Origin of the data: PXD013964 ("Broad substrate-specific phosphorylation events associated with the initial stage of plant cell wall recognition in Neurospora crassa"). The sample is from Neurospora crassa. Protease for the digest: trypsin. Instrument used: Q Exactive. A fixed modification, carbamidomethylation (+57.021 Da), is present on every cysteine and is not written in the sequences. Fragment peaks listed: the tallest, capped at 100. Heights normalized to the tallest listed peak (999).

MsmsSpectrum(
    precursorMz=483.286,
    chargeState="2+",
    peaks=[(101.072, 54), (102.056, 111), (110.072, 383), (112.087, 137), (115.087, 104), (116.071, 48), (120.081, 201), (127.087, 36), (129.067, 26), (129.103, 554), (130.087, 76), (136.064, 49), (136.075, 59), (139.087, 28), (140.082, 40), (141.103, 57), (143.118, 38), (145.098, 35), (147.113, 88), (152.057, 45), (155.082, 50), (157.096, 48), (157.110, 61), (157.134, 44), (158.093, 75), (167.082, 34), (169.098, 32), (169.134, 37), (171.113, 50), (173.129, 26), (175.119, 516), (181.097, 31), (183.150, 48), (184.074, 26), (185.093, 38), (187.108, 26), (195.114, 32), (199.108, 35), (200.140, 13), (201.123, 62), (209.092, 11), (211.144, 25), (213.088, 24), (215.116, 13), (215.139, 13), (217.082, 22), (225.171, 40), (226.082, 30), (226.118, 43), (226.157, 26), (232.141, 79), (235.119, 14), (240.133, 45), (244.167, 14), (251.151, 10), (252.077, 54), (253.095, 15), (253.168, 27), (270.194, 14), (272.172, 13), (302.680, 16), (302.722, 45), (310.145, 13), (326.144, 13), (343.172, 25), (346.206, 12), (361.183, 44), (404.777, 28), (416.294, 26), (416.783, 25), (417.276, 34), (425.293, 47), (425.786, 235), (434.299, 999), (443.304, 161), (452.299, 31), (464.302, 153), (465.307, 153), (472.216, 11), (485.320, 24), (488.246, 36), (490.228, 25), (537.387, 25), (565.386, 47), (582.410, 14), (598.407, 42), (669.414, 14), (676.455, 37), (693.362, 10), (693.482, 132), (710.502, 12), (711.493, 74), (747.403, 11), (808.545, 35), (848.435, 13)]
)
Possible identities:
1. RLLS[Phospho]LKR: secure, 99%
PTMs: phosphorylation on S4; Molecular formula: C39H77N14O12P; Cleavages seen: 3 of 6; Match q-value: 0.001; Source protein: PhoD-like phosphatase domain-containing protein (NCU03220, V5IQP6); Location: 1713-1719; Neutral mass: 964.557 Da
Fragment assignments: 112.087 immonium R-NH3 | 157.110 y1-H2O | 158.093 y1-NH3 | 175.119 y1 | 253.168 b2-NH3 | 270.194 b2 | 416.294 y3 | 434.299 precursor-H3PO4(2+) | 452.299 b4-H3PO4 | 485.320 y4-H3PO4 | 565.386 b5-H3PO4 | 598.407 y5-H3PO4 | 693.482 b6-H3PO4 | 711.493 y6-H3PO4